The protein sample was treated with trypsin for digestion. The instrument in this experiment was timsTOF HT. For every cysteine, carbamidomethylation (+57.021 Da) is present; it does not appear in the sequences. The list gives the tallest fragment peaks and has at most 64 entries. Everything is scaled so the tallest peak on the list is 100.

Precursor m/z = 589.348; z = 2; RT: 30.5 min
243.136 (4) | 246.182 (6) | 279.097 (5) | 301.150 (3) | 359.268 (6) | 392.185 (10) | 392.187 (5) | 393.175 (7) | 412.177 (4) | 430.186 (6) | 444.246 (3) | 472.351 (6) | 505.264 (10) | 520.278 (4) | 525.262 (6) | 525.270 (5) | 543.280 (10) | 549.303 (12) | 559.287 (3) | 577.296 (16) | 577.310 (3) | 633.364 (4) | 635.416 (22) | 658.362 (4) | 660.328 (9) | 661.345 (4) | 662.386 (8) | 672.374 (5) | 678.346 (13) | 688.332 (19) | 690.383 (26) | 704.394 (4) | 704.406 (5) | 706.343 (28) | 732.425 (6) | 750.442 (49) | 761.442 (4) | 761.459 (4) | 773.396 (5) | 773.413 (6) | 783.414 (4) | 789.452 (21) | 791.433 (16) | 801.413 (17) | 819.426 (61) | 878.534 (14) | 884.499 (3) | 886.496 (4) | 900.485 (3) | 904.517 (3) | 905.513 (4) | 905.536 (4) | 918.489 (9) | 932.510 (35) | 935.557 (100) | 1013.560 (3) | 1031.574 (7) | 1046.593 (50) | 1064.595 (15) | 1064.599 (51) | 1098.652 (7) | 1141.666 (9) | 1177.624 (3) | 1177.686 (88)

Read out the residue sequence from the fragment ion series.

The precursor at m/z 589.348, charge 2+, has a neutral mass of 1176.681 Da.

y fragments, read from the C-terminus, starting with one water and one proton (19.018):
y2 246.182: +227.164 = possibly K + V (order not shown)
y3 359.268: +113.086 = L/I
y4 472.351: +113.083 = L/I
y5 635.416: +163.065 = Y
y6 750.442: +115.026 = D
y7 878.534: +128.092 = K
y8 935.557: +57.023 = G
y9 1064.599: +129.042 = E
From the last y ion to the whole peptide (MH+): 113.09 = L/I

b ions, from the N-terminus, starting at a proton (1.007):
b2 243.136: +242.129 = possibly E + L/I, or K + N (order not shown)
b(n) 543.280: +300.144 = a stretch that the mass alone does not identify
b(n) 706.343: +163.063 = Y
b(n) 819.426: +113.083 = L/I
b(n) 932.510: +113.084 = L/I
b(n) 1031.574: +99.064 = V
Mass difference, last b ion to MH+ minus H2O: 128.10 = K

The peptide assignment is LEGKDYLIVK, for which the calculated mass is 1176.675 Da. Note that the steps do not separate L from I.

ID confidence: 99%
Ions assigned: 243.136: b2, 246.182: y2, 279.097: DY internal, 301.150: GKD internal, 359.268: y3, 392.185: DYL internal, 472.351: y4, 505.264: DYLI internal, 520.278: KDYL internal, 525.270: b5-H2O, 543.280: b5, 635.416: y5, 678.346: a6, 688.332: b6-H2O, 706.343: b6, 732.425: y6-H2O, 750.442: y6, 791.433: a7, 801.413: b7-H2O, 819.426: b7, 878.534: y7, 904.517: a8, 932.510: b8, 935.557: y8, 1013.560: b9-H2O, 1031.574: b9, 1046.593: y9-H2O, 1064.599: y9, 1177.686: prec